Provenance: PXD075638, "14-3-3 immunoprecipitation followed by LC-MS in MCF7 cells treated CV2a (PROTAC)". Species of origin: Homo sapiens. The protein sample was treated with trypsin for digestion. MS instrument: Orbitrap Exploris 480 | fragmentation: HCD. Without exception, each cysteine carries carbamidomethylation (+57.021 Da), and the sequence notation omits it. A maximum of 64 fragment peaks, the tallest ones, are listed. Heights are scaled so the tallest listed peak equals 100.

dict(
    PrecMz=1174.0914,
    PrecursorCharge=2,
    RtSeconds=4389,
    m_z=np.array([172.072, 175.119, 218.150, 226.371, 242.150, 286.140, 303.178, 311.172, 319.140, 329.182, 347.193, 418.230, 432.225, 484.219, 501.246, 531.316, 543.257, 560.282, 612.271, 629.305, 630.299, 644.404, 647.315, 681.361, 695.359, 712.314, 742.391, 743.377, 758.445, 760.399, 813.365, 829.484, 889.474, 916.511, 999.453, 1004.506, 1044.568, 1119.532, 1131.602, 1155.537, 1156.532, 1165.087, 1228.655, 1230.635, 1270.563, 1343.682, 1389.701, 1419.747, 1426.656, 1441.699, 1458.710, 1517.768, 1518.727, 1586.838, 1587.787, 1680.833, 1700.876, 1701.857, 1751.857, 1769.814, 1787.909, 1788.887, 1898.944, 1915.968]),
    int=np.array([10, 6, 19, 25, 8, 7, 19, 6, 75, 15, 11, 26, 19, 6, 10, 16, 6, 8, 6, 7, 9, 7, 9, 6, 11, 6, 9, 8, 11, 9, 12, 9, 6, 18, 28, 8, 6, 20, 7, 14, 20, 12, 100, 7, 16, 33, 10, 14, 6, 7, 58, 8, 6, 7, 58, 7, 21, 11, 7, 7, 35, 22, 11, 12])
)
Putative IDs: unknown
Measured neutral mass: 2346.168 Da